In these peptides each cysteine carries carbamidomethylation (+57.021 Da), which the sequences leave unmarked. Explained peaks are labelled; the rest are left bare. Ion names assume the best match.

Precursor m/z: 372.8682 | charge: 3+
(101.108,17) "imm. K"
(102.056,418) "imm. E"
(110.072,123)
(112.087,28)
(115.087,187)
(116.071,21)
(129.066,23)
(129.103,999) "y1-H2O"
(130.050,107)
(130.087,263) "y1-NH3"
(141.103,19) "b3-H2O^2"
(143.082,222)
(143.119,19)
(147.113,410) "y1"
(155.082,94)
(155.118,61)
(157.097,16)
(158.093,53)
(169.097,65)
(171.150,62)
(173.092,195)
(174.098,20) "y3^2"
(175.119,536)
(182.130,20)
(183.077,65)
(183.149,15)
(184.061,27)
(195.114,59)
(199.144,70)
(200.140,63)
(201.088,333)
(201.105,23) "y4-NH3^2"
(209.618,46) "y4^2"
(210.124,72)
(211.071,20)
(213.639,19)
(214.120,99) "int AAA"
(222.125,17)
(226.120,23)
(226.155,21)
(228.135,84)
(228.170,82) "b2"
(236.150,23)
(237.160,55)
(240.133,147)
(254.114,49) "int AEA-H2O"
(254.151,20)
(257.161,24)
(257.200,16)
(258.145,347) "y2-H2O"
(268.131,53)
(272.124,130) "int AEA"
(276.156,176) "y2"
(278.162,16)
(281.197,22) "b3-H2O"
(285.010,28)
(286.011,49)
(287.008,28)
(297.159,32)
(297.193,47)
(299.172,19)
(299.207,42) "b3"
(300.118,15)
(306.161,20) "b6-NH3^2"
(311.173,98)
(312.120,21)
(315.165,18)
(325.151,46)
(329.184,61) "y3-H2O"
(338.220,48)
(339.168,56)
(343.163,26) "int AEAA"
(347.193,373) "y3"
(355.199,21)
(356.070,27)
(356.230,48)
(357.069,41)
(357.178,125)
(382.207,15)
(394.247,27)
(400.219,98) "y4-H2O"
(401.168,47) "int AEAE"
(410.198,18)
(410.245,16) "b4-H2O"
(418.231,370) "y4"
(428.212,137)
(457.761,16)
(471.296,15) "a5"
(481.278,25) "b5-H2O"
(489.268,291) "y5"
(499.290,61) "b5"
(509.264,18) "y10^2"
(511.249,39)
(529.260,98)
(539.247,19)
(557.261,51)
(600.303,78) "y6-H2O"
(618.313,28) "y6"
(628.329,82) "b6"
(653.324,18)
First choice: VKAEAEAAAEK - 99%
Elemental formula: C47H81N13O18 | Theoretical neutral mass: 1115.5823 Da | Mass error: +0.5 ppm | Cleavages seen: 9 of 10 | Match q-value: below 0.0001 | Source protein: Uncharacterized protein (NCU06915, Q7S3D8) | Location: 140-150 | Taxon: Neurospora crassa | Stretches of unproven order: E4-A5

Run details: The specimen is from Neurospora crassa. Cleavage enzyme: trypsin. Note that the instrument was Q Exactive.